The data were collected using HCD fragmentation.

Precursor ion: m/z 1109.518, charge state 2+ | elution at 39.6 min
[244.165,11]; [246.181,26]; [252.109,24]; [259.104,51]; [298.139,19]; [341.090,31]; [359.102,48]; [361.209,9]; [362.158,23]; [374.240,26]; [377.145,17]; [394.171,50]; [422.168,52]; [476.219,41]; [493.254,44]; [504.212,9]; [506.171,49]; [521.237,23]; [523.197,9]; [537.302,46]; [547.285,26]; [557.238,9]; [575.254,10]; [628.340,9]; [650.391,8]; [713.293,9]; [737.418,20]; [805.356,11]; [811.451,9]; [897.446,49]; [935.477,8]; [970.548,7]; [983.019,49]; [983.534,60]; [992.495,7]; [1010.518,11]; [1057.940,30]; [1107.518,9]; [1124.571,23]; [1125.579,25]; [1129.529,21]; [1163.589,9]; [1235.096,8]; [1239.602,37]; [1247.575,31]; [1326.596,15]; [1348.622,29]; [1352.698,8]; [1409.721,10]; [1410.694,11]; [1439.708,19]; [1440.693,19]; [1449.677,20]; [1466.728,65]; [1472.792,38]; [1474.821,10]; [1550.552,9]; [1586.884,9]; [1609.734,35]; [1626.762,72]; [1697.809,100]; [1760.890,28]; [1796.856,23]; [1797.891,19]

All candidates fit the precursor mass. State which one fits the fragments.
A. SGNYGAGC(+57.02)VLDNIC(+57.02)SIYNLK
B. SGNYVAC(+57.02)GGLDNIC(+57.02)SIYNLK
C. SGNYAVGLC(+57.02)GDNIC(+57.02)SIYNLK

Select B (SGNYVAC(+57.02)GGLDNIC(+57.02)SIYNLK).

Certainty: 0.99
Peak identities:
1697.809  y15
1626.762  y14
1466.728  y13
422.168  b4
259.104  b3
394.171  a4
897.446  y7
537.302  y4
1239.602  y10
1609.734  y14-NH3
374.240  y3
1125.579  y9 13C
1796.856  y16
521.237  b5
1124.571  y9
737.418  y6
1010.518  y8
1409.721  y12
575.254  b6-NH3
504.212  b5-NH3
1352.698  y11
650.391  y5